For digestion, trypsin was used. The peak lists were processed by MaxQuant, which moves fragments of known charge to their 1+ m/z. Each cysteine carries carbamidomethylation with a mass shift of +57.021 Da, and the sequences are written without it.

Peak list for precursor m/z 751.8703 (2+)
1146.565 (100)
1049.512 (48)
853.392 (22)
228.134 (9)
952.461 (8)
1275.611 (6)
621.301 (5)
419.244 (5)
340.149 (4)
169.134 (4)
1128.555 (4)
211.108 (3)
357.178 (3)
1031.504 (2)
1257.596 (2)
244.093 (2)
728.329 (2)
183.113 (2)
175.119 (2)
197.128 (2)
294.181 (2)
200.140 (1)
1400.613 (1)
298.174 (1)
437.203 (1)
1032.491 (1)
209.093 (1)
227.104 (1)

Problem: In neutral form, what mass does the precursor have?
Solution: It is 1501.726 Da, since (m/z − 1.00728) × 2 gives that value.

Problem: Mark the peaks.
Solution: 175.119 [y1 +R], 419.244 [y3 +ML], 621.301 [y5 +SD], 853.392 [y7 +TM], 952.461 [y8 +V], 1049.512 [y9 +P], 1146.565 [y10 +P], 1275.611 [y11 +E], 228.134 [b2 +LN], 357.178 [b3 +E], 1031.504 [y9-18], 1032.491 [y9-17], 1128.555 [y10-18], 1257.596 [y11-18], 211.108 [b2-17], 340.149 [b3-17], 437.203 [b4-17], 200.140 [a2], 169.134 [internal PV-28], 197.128 [internal PV], 209.093 [internal EP-18], 227.104 [internal EP], 244.093 [internal NE], 294.181 [internal PPV], 298.174 [internal PVT]

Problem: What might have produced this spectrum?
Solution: LNEPPVTMSDMLR, 0.99

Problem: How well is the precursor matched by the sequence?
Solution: By calculation the m/z is 751.8707, which means an error of -0.6 ppm.

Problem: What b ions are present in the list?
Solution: b2 and b3.